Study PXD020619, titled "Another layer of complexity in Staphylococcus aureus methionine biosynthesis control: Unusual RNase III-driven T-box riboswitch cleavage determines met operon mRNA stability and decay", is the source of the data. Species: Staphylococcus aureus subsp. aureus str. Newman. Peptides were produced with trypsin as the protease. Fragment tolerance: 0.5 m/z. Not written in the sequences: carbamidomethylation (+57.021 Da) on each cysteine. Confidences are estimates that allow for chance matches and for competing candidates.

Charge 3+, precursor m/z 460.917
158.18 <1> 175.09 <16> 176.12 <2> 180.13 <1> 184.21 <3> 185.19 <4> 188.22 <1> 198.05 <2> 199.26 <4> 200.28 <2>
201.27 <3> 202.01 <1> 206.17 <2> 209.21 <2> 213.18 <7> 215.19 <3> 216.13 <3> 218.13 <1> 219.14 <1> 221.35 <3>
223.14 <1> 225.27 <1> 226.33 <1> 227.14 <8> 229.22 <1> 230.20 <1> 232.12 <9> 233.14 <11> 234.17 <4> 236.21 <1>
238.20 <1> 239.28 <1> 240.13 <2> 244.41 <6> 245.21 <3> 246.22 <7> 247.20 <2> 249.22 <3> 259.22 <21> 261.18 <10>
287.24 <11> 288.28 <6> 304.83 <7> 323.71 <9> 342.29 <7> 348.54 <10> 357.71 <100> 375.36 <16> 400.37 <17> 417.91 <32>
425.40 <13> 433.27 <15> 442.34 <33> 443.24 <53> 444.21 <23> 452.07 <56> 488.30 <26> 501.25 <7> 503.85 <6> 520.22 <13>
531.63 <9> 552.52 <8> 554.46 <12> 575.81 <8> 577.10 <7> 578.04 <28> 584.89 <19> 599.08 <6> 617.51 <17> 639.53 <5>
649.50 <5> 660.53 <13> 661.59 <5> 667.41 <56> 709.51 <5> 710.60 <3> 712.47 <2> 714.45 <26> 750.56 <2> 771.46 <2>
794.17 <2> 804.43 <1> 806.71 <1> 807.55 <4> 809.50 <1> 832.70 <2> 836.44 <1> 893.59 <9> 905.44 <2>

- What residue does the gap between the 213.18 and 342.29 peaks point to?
  It works out to 129.11, which fits glutamate (E) (residue mass 129.04).

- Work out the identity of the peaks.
  175.09 → y1 +R
246.22 → y2 +A
375.36 → y3 +E
488.30 → y4 +L
617.51 → y5 +E
714.45 → y6 +P
357.71 → y6²⁺
520.22 → y9²⁺ +PDL
584.89 → y10²⁺ +E
213.18 → b2 +VI
342.29 → b3 +E
554.46 → b5 +PD
667.41 → b6 +L
893.59 → b8 +PE
503.85 → b9²⁺ +L
185.19 → a2

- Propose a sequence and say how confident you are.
  VIEPDLPELEAR, confident

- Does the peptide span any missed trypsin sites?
  The peptide contains none.